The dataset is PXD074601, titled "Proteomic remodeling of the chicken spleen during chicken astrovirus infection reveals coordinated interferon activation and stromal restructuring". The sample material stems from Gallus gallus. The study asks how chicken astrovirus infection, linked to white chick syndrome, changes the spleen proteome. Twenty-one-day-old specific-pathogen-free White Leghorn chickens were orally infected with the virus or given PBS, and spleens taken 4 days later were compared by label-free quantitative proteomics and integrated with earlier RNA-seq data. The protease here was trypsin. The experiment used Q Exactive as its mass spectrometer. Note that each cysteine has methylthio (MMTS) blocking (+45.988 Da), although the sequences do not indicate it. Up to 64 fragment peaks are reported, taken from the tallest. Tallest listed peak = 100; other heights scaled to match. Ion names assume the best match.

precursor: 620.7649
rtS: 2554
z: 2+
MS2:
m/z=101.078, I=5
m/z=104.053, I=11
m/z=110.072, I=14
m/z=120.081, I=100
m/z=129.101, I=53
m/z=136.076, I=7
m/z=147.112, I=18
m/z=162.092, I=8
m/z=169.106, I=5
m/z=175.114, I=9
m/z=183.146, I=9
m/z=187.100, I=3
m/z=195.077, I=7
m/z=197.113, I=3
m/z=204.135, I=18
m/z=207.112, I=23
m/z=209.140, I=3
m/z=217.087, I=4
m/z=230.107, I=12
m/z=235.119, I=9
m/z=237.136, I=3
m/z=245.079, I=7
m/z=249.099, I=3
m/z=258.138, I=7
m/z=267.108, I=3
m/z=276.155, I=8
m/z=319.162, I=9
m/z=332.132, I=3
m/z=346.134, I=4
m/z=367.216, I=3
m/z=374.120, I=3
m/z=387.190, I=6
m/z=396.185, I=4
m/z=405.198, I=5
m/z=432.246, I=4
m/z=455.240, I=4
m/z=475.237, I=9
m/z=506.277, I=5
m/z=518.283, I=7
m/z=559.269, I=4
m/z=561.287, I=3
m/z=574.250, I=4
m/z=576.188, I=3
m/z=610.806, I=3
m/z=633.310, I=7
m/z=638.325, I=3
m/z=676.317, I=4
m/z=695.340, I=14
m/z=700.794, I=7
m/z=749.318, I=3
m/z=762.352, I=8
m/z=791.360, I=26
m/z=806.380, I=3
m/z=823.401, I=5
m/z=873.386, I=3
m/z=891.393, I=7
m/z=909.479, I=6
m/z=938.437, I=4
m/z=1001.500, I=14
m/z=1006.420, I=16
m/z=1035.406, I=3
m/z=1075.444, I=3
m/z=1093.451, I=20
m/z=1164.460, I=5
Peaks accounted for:
120.08	immonium F
129.10	y_1-H2O
147.11	y_1
207.11	a_2
276.16	y_2
374.12	internal DEE
387.19	y_3-H2O
405.20	y_3
518.28	y_4
633.31	y_5
762.35	y_6
873.39	y_7-H2O
891.39	y_7
1006.42	y_8
1075.44	y_9-H2O
1093.45	y_9
Peptide: FSDEEDLEEK - confident, 99%
Mods: none
Elemental formula: C52H77N11O24
Calculated mass: 1239.5143 Da
Intensity explained: 48%
Backbone bonds with an ion: 9 of 9
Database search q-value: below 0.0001
Residues the ladder does not order: none
Likely co-fragmented peptide: TQEPHVEEDDDELDGK (3+), giving y_2 204.14, y_3 319.16, y_4 432.25, y_5 561.29, y_6 676.32, y_9 1035.41, y_10 1164.46